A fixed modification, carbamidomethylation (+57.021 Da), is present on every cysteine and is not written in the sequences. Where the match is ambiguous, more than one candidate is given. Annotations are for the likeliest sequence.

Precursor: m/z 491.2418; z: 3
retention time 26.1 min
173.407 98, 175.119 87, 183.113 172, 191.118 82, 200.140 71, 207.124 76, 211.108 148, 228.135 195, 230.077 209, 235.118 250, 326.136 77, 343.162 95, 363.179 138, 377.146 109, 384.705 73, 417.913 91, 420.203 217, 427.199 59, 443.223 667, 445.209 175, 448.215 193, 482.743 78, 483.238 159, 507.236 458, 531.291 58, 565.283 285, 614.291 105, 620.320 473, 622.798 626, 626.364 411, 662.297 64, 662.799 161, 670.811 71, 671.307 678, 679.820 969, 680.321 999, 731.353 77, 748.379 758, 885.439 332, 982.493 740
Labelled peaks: y1 = 175.119 | y3 = 363.179 | y4 = 420.203 | y5 = 507.236 | y6 = 620.320 | y7 = 748.379 | y8 = 885.439 | y8^2 = 443.223 | y9 = 982.493 | y10^2 = 565.283 | y11^2 = 622.798 | y12^2 = 679.820 | b2 = 228.135 | b3 = 343.162 | y7-NH3 = 731.353 | y9-H2O^2 = 482.743 | y12-H2O^2 = 670.811 | y12-NH3^2 = 671.307 | b2-NH3 = 211.108 | b3-NH3 = 326.136 | a2 = 200.140 | internal PH-CO = 207.124 | internal ND = 230.077 | internal PH = 235.118 | internal NDF = 377.146 | y12^2 M+1 = 680.321
ID: LNDFPHQLSGGMR 0.99
PTMs: none
Share of listed intensity explained: 82%
Cleavages seen: 11 of 12
Source protein: Glutathione import ATP-binding protein GsiA (gsiA1, A0A0D8FYT6)
Position in protein: 148-160
Taxon: Ferrimicrobium acidiphilum
Order taken from the database: G11-M12

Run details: Origin (species): Ferrimicrobium acidiphilum DSM 19497. The sample: strain: DSM 19497; material: cells. Digestion protease: trypsin. Mass spectrometer Orbitrap Fusion, fragmentation HCD.